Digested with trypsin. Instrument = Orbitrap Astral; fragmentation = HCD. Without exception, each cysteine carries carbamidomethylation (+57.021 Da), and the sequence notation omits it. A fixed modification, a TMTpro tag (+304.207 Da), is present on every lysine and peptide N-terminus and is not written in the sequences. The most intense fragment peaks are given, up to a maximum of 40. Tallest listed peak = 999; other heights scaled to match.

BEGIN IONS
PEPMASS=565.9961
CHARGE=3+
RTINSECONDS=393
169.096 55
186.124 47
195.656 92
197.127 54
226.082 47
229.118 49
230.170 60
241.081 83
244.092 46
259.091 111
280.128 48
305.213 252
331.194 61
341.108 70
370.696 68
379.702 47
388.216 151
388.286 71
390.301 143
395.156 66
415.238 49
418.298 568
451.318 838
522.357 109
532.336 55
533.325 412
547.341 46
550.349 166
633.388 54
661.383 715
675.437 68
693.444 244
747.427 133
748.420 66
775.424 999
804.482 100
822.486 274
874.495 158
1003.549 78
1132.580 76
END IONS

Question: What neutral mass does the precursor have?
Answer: 1694.966 Da; that is (m/z − 1.00728) times 3.

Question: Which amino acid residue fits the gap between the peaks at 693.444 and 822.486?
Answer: Difference 129.042, in line with glutamate (E) (residue mass 129.043).

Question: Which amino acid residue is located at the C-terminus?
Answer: Lysine, K.

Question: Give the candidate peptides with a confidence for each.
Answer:
- IDQNVEELK: secure, 99%

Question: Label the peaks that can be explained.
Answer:
229.118	int(VE)
241.081	int(EE-H2O)
244.092	int(DQ)
259.091	int(EE)
305.213	tag ion
390.301	a1
418.298	b1
451.318	y1
533.325	b2
633.388	a3
661.383	b3
675.437	y3-H2O
693.444	y3
747.427	a4
775.424	b4
804.482	y4-H2O
822.486	y4
874.495	b5
1132.580	b7

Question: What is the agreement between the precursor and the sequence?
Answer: The theoretical value, m/z 565.9973, yields a relative error of -2.1 ppm.

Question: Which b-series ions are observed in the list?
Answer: b1, b2, b3, b4, b5 and b7.